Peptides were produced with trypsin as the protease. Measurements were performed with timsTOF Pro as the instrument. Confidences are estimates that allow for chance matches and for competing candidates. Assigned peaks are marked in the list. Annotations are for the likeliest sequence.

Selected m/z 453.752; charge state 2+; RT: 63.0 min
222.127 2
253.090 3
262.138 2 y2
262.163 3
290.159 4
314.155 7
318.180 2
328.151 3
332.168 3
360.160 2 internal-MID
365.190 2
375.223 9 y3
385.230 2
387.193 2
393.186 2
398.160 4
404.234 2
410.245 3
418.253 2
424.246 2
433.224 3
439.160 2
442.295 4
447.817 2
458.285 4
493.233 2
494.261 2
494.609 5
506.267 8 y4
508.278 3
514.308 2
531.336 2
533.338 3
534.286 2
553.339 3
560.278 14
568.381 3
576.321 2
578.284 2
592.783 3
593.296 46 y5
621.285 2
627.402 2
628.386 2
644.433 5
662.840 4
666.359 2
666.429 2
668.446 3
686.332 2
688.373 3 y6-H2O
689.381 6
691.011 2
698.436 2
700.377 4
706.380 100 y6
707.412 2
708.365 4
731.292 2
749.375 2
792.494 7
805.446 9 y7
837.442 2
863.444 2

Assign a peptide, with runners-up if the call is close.
TVISMIDK
Probability: 0.99

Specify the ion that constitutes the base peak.
That's y6 at m/z 706.380, in other words the last 6 residues (ISMIDK), charge 1+.

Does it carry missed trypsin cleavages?
No, none.

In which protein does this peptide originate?
Small ribosomal subunit protein bS20 (rpsT, A5FA35), residues 50 to 57.

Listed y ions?
y2, y3, y4, y5, y6 and y7.